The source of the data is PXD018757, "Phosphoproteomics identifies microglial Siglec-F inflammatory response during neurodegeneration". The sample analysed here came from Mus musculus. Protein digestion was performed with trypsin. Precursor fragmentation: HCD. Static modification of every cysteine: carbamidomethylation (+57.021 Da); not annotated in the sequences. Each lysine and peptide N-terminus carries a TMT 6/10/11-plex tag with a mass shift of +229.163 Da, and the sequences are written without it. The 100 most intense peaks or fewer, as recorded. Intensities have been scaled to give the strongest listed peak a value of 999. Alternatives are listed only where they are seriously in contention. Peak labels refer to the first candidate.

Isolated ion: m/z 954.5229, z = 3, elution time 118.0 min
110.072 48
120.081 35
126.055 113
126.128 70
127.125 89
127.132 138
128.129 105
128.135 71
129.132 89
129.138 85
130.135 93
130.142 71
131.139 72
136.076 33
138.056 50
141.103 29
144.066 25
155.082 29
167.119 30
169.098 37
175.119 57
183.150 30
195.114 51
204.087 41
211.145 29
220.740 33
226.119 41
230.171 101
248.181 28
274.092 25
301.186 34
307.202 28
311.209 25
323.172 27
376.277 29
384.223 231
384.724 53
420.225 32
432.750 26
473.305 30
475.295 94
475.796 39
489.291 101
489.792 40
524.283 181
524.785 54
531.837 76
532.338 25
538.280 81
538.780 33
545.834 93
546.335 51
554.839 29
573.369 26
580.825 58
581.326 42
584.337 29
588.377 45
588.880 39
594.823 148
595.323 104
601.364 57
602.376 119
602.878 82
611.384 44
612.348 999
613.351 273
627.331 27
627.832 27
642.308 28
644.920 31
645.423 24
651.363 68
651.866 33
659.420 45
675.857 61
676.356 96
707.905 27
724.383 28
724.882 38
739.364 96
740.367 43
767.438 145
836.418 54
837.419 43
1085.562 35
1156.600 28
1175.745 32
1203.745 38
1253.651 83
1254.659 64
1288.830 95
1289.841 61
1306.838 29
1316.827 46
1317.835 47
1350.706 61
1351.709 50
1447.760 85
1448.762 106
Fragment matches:
* 126.128 = reporter
* 127.125 = reporter
* 127.132 = reporter
* 128.129 = reporter
* 128.135 = reporter
* 129.132 = reporter
* 129.138 = reporter
* 130.135 = reporter
* 130.142 = reporter
* 131.139 = reporter
* 141.103 = int. PA-CO
* 155.082 = int. PG
* 167.119 = int. PP-CO
* 169.098 = int. PA
* 175.119 = y1
* 183.150 = int. PL-CO
* 195.114 = int. PP
* 211.145 = int. PL
* 226.119 = int. QP
* 230.171 = intact tag
* 301.186 = b3++
* 323.172 = int. PPAG
* 384.223 = b5-H3PO4++
* 384.724 = b5-H3PO4++ isotope
* 420.225 = int. PPPAG
* 432.750 = b6-H3PO4++
* 473.305 = b2
* 489.291 = b7-H3PO4++
* 489.792 = b7-H3PO4++ isotope
* 538.280 = b7++
* 538.780 = b7++ isotope
* 545.834 = b8-H3PO4++
* 546.335 = b8-H3PO4++ isotope
* 573.369 = a3
* 584.337 = b3-NH3
* 594.823 = b8++
* 595.323 = b8++ isotope
* 601.364 = b3
* 602.376 = b9-H3PO4++
* 602.878 = b9-H3PO4++ isotope
* 612.348 = y6
* 613.351 = y6 isotope
* 627.331 = y13++
* 627.832 = y13++ isotope
* 651.363 = b9++
* 651.866 = b9++ isotope
* 675.857 = y14++
* 676.356 = y14++ isotope
* 707.905 = b10++
* 724.383 = y15++
* 724.882 = y15++ isotope
* 767.438 = b5-H3PO4
* 1085.562 = y11
* 1156.600 = y12
* 1203.745 = b9-H3PO4
* 1253.651 = y13
* 1254.659 = y13 isotope
* 1316.827 = b10-H3PO4
* 1317.835 = b10-H3PO4 isotope
* 1350.706 = y14
* 1351.709 = y14 isotope
* 1447.760 = y15
* 1448.762 = y15 isotope
Top candidate: SRQPS(ph)PLLLLPPPAGLTSDPGPSVR (almost certain, 99%)
Modified residues: phosphorylation on S5; Molecular formula: C122[13C]4H211N33[15N]O39P; Calculated monoisotopic mass: 2860.5415 Da; Mass error: +1.9 ppm; Share of listed intensity explained: 74%; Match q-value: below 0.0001; Protein match: Protein capicua homolog (Cic, Q924A2); Organism: Mus musculus